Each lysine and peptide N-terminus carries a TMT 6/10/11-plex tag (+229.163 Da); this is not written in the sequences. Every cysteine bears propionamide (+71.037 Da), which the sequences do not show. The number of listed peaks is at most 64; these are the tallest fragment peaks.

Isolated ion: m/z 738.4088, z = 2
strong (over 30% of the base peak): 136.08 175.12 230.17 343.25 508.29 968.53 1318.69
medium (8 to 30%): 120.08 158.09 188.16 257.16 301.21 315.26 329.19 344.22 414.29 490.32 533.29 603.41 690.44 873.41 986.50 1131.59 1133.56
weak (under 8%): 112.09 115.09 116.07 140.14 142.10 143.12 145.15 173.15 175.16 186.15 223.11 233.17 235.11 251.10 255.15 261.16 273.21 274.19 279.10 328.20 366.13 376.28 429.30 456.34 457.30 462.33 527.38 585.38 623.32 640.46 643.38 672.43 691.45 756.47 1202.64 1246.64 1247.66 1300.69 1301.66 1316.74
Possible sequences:
1. LFLSYDYAVR, 99%
Modifications: only the fixed ones; Chemical formula: C68[13C]4H107N14[15N]O18; Error: +0.5 ppm; Intensity explained: 68%; Protein's organism: Mus musculus; Measured neutral mass: 1474.803 Da
Identified fragments: imm R-NH3 = 112.09, imm F = 120.08, imm Y = 136.08, y1-NH3 = 158.09, y1 = 175.12, internal-SY-CO = 223.11, intact tag = 230.17, internal-FL-CO = 233.17, internal-YA = 235.11, internal-SY = 251.10, y2-NH3 = 257.16, internal-FL = 261.16, y2 = 274.19, internal-YD = 279.10, a1 = 315.26, y3-NH3 = 328.20, b1 = 343.25, internal-SYD = 366.13, a2 = 462.33, b2 = 490.32, y4 = 508.29, b3 = 603.41, y5 = 623.32, b4-H2O = 672.43, b4 = 690.44, y7 = 873.41, b6 = 968.53, y8 = 986.50, b7 = 1131.59, y9 = 1133.56, b8 = 1202.64

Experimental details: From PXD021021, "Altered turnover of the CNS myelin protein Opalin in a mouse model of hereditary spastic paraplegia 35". Organism: Mus musculus. Conditions of this sample: material: brain myelin; mixed conditions: wild type and FA2H knockout at 6, 13 and 17 months. Protein digestion was performed with trypsin. Acquisition instrument: LTQ Orbitrap Velos. The peak lists were processed by MaxQuant, which moves fragments of known charge to their 1+ m/z.